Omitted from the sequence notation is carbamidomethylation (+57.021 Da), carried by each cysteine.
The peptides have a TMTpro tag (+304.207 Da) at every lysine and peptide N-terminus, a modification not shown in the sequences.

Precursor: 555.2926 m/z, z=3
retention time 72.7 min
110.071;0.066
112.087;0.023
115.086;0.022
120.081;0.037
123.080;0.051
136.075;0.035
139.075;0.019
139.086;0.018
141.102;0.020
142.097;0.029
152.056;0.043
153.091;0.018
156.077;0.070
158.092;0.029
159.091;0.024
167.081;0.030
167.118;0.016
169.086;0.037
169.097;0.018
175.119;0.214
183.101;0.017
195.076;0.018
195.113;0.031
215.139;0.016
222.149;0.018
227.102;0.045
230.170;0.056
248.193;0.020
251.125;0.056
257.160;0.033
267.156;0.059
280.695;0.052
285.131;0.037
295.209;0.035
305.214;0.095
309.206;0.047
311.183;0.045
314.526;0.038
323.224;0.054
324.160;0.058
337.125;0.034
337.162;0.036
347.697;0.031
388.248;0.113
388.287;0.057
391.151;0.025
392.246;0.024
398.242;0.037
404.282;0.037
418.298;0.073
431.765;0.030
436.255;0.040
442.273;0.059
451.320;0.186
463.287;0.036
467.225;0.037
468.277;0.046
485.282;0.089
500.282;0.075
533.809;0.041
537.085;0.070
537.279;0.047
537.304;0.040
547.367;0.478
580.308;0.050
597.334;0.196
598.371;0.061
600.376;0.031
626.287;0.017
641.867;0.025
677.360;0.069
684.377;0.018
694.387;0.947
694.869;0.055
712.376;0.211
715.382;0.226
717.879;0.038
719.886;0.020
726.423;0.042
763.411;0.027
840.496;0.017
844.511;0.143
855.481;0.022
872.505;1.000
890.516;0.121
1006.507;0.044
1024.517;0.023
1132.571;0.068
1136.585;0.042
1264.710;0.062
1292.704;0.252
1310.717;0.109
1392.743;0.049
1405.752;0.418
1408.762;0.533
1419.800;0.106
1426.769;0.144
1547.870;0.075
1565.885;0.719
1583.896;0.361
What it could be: {"VRGWS[Phospho]PPPEVR": "99%"}
Formula: C66[13C]7H116N19[15N]2O21P; Error: -0.5 ppm; Cleavages seen: 7 of 10; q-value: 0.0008; Observed mass: 1662.856 Da
Peak annotations:
872.505: b5-H3PO4
694.387: y6
1292.704: b9-H3PO4
175.119: y1
597.334: y5
305.214: whole tag
485.282: b6-H3PO4++
500.282: y4
677.360: y6-NH3
280.695: b2++
580.308: y5-NH3
309.206: b3++
1006.507: y9-H3PO4
533.809: b7-H3PO4++
404.282: b1
257.160: y2-NH3
347.697: y6++
600.376: b3-NH3
158.092: y1-NH3
763.411: y7-H3PO4
159.091: immonium W
112.087: immonium R-NH3

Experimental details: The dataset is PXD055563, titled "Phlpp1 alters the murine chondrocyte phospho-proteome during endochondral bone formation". The sample was taken from Mus musculus. Conditions of this sample: material: chondrocytes; extract: phosphopeptide enriched (Fe-NTA); fraction: 12. Proteins were proteolysed with trypsin. For these measurements the instrument was Orbitrap Fusion Lumos.